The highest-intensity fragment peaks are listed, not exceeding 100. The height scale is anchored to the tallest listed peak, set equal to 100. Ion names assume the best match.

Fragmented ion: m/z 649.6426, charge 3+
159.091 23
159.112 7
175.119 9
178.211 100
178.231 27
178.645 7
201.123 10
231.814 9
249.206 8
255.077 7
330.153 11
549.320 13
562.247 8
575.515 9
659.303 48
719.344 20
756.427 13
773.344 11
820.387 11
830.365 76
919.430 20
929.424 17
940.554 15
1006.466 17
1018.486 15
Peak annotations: 830.365: y7, 659.303: y5, 919.430: b7, 929.424: y8, 1018.486: b8, 330.153: y5^2, 773.344: y6, 201.123: a2, 175.119: y1, 562.247: y4
Candidates, best first: {"DLK[+114.0429]TMTDVVGNPEEER": "probable, 90%"}
Theoretical neutral mass: 1945.9051 Da
Error: +0.4 ppm
Explained intensity: 44%
Bond coverage: 7 of 15
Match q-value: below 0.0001
Protein: SWI/SNF-related matrix-associated actin-dependent regulator of chromatin subfamily D member 1 (SMARCD1, Q96GM5)
Position in protein: 462-477
Neutral mass: 1945.906 Da
Stretches of unproven order: D1-D7

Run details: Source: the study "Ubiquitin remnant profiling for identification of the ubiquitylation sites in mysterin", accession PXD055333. Derived from Homo sapiens. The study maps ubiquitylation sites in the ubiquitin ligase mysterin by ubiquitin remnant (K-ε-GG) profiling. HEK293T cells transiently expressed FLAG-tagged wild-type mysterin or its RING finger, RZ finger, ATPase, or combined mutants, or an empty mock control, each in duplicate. Experimental condition: strain: HEK293T; material: cells; genotype: mysterin RING finger mutant (H4014N) overexpression; extract: K-ε-GG ubiquitin remnant peptide enrichment. Digestion protease: trypsin. Fragmentation by HCD; spectra measured on Orbitrap Fusion Lumos.